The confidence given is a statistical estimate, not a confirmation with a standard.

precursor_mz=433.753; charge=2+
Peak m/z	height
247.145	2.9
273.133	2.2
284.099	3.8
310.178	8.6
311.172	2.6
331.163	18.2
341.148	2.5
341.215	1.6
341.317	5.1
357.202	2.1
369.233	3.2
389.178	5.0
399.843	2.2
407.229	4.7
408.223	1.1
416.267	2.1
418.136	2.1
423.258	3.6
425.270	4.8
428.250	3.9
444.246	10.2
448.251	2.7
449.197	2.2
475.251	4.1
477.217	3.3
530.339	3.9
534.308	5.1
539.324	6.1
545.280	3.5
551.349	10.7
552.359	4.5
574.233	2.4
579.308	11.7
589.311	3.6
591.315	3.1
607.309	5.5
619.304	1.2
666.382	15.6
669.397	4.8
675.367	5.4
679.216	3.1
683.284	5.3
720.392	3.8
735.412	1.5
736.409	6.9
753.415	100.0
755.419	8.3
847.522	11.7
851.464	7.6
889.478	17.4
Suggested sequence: LSDKIYK (about even); LSDKLYK (about even)
The sequence fits with Ile and with Leu.
Precursor neutral mass: 865.491 Da
Ions assigned (first sequence):
y2: 310.178
int(SDK): 331.163
y3: 423.258
b4: 444.246
b5-H2O: 539.324
y4: 551.349
y5: 666.382
b6: 720.392
y6-H2O: 735.412
y6: 753.415

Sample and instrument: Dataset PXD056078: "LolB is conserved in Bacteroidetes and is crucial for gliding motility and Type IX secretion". The sample originates from Flavobacterium johnsoniae. Protease: trypsin. Instrument for these spectra: timsTOF Pro.